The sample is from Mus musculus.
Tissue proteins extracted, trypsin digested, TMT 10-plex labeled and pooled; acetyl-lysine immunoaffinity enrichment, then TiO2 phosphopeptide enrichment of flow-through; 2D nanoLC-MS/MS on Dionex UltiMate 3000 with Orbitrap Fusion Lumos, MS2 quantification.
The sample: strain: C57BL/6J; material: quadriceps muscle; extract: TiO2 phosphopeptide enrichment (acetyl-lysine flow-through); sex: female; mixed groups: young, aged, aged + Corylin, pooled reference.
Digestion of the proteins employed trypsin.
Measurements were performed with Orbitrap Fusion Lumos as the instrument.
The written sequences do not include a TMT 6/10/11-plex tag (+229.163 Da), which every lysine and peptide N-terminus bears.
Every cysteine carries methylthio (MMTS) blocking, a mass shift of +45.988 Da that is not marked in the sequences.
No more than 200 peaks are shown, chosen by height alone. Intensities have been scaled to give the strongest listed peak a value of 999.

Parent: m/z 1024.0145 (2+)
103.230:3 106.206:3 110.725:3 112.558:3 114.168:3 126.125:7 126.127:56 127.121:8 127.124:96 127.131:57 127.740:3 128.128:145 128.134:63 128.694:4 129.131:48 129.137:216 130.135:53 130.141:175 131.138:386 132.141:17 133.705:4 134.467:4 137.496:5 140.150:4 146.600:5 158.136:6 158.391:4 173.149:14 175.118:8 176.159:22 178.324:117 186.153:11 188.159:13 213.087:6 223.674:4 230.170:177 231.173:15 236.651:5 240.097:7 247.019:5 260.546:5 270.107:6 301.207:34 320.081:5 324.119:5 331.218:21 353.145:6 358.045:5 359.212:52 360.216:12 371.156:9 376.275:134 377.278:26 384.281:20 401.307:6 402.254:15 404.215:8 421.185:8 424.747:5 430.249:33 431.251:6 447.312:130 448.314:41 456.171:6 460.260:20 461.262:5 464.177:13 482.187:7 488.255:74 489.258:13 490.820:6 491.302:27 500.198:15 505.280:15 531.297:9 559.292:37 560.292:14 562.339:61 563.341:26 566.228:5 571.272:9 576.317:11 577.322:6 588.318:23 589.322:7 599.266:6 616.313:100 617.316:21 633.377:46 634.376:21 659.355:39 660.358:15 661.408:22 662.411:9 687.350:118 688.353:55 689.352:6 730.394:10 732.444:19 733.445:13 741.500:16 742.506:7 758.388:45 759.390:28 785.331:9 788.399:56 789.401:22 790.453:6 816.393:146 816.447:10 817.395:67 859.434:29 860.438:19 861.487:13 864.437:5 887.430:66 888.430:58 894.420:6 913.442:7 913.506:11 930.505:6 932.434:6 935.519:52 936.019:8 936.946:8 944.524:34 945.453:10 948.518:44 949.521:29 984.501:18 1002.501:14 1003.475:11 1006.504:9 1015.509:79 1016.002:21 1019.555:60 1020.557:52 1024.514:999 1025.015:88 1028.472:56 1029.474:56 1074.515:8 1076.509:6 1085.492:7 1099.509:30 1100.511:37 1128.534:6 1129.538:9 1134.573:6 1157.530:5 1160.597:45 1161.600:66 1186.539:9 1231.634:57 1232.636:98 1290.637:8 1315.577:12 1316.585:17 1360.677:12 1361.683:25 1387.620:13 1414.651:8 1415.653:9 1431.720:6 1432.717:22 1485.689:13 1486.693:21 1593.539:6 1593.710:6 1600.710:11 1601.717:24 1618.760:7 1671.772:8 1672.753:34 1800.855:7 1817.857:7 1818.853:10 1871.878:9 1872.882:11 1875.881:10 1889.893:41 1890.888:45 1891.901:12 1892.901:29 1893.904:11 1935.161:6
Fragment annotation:
mz,ion
447.312,y2
562.339,y3
633.377,y4
732.444,y5
861.487,y6
1019.555,y8
1134.573,y9
1231.634,y10
1360.677,y11
1431.720,y12
359.212,b1
488.255,b2
616.313,b3
687.350,b4
816.393,b5
913.442,b6
1028.472,b7
1085.492,b8
1186.539,b9
1315.577,b10
1414.651,b11
1485.689,b12
1600.710,b13
944.524,y7-H2O
331.218,a1
460.260,a2
588.318,a3
659.355,a4
788.399,a5
1015.509,precursor-NH3++
270.107,internal PDG
371.156,internal PDGT
500.198,internal PDGTE
599.266,internal PDGTEV
230.170,intact tag
126.125,reporter ion
126.127,reporter ion
127.121,reporter ion
127.124,reporter ion
127.131,reporter ion
128.128,reporter ion
128.134,reporter ion
129.131,reporter ion
129.137,reporter ion
130.135,reporter ion
130.141,reporter ion
131.138,reporter ion
132.141,reporter ion isotope
231.173,intact tag isotope
360.216,b1 isotope
448.314,y2 isotope
461.262,a2 isotope
489.258,b2 isotope
563.341,y3 isotope
589.322,a3 isotope
617.316,b3 isotope
634.376,y4 isotope
660.358,a4 isotope
688.353,b4 isotope
689.352,b4 2nd isotope
733.445,y5 isotope
789.401,a5 isotope
817.395,b5 isotope
1016.002,precursor-NH3++ isotope
1020.557,y8 isotope
1029.474,b7 isotope
1316.585,b10 isotope
1415.653,b11 isotope
1486.693,b12 isotope
Match: EEQAEPDGTEVADKA
Chance of being right: 0.99
Calculated mass: 2046.0159 Da; Intensity explained: 52%; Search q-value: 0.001; Termini: one end was not made by the enzyme